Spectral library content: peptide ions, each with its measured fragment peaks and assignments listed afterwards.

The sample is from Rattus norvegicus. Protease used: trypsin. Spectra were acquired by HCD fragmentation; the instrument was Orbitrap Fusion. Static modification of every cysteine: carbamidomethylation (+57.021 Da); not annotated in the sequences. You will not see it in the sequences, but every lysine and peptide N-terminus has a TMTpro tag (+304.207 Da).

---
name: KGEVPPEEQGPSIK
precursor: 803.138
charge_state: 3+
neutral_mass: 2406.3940
MZ: [173.4996, 227.1026, 230.1701, 233.1801, 305.2144, 324.1552, 356.1451, 369.2615, 374.7480, 388.2878, 448.2963, 451.3197, 453.1978, 458.2823, 461.7920, 462.2937, 470.2248, 497.8303, 511.8279, 538.3593, 560.3541, 561.2805, 564.4038, 581.2562, 616.7961, 638.2776, 644.8566, 651.4357, 673.4017, 684.8705, 693.3829, 709.5206, 737.5162, 737.9230, 748.4883, 754.4020, 762.4442, 805.5098, 808.4725, 810.3947, 830.4630, 840.5358, 861.5123, 862.5118, 865.5234, 867.5300, 895.5858, 907.4501, 916.5427, 921.5577, 922.5793, 923.5804, 933.5677, 935.4458, 994.6534, 1021.6471, 1022.6479, 1062.6100, 1126.1451, 1225.6218, 1229.6360, 1231.6422, 1288.7073, 1385.7588]
h: [16, 4, 28, 9, 17, 13, 5, 5, 10, 10, 17, 95, 14, 6, 7, 100, 7, 37, 78, 10, 17, 8, 25, 12, 7, 8, 5, 18, 12, 6, 48, 5, 13, 17, 38, 5, 5, 43, 9, 6, 5, 5, 8, 8, 6, 8, 13, 5, 8, 5, 6, 62, 8, 4, 23, 5, 54, 7, 8, 9, 6, 6, 11, 24]
ann: [null, "int. PE", null, null, "cleaved tag", "int. PPE", "int. PEE", "b1^2+", "y4^2+", null, null, "y1", "int. PPEE", "y6-H2O^2+", null, "b3^2+", null, null, "b4^2+", null, "b5^2+", null, "y2", "int. PPEEQ", null, "int. PPEEQG", "y9^2+", "y3", "b7^2+", "y10-NH3^2+", "y10^2+", "a1", "b1", "b8^2+", "y4", null, null, "y5", null, null, "b10^2+", null, null, null, null, null, "a3", null, "y6-NH3", null, null, "b3", "y6", null, "a4", null, "b4", "y7", null, null, null, null, "y9", "y10"]
Match probability: 0.99

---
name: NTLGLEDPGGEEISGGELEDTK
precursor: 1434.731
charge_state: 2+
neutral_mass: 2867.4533
MZ: [138.0551, 173.4985, 173.5032, 175.1188, 204.0868, 209.0901, 212.1029, 230.1703, 233.1804, 288.2032, 305.2144, 312.5337, 341.1454, 343.9722, 357.6984, 388.2882, 391.2627, 419.2576, 451.3200, 470.1881, 476.2791, 492.3104, 502.2934, 520.3050, 537.3925, 551.3644, 552.3678, 583.2727, 589.3616, 605.3939, 615.3790, 633.3890, 646.4241, 667.3948, 690.4105, 775.4995, 778.4249, 796.4367, 803.4941, 815.4109, 904.5432, 909.5204, 932.5369, 1029.5536, 1030.5437, 1038.5651, 1039.8412, 1046.5621, 1047.5635, 1095.5854, 1099.3154, 1117.5964, 1152.6051, 1239.6396, 1289.7158, 1338.7129, 1338.8126, 1352.7253, 1387.7014, 1532.0433, 1643.7599, 1667.8093, 1803.8916, 1821.9039]
h: [9, 44, 7, 4, 6, 3, 4, 18, 9, 12, 21, 3, 6, 3, 3, 4, 6, 46, 39, 8, 3, 14, 3, 36, 3, 3, 71, 5, 6, 16, 8, 45, 4, 26, 52, 17, 5, 16, 27, 4, 4, 13, 22, 8, 8, 6, 3, 3, 100, 7, 3, 3, 9, 15, 12, 4, 9, 6, 4, 3, 3, 4, 6, 7]
ann: [null, null, null, null, null, null, "int. PGG", null, null, null, "cleaved tag", null, "int. PGGE", null, null, null, "a1", "b1", "y1", "int. PGGEE", null, "a2", "b2-H2O", "b2", null, null, "y2", "int. PGGEEI", null, "a3", "b3-H2O", "b3", null, "y3", "b4", "a5", "y4-H2O", "y4", "b5", null, "a6", "y5", "b6", "b7-H2O", "b7-NH3", "y6", null, null, "b7", "y7", null, null, "y8", "y9", null, null, null, "y10", "b11", null, null, null, "y15-H2O", "y15"]
Match probability: 0.99